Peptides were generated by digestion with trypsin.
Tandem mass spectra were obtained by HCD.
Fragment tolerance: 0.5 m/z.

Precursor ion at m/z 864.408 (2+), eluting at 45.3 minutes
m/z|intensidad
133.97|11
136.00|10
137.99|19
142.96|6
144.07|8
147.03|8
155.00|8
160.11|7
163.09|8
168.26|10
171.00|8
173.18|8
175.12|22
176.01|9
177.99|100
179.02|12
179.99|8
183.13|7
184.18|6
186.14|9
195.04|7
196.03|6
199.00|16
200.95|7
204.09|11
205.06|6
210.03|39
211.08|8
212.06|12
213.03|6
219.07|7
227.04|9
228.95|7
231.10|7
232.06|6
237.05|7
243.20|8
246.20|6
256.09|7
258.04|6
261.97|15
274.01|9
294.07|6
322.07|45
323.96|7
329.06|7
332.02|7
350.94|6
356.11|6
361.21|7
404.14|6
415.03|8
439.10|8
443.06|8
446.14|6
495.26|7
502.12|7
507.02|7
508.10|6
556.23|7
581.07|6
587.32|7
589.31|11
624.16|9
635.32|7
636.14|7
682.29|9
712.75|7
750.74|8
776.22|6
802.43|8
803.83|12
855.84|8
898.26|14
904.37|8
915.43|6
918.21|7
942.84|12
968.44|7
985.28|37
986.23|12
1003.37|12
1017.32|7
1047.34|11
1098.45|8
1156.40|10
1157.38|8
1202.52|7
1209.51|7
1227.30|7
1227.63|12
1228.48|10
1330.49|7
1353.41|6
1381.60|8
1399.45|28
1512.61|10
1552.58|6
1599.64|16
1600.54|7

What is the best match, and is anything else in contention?
KSLGDEISSETSGDFR
Posterior probability: 99%

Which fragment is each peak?
| m/z | ion |
|---|---|
| 175.12 | y1 |
| 322.07 | y2 |
| 581.07 | y5 |
| 682.29 | y6 |
| 898.26 | y8 |
| 985.28 | y9 |
| 1098.45 | y10 |
| 1227.63 | y11 |
| 1399.45 | y13 |
| 1512.61 | y14 |
| 1599.64 | y15 |
| 329.06 | b3 |
| 968.44 | y9-NH3 |
| 1209.51 | y11-H2O |
| 1381.60 | y13-H2O |
| 199.00 | b2-NH3 |
| 802.43 | a8 |
| 986.23 | y9 13C |
| 1228.48 | y11 13C |
| 1600.54 | y15 13C |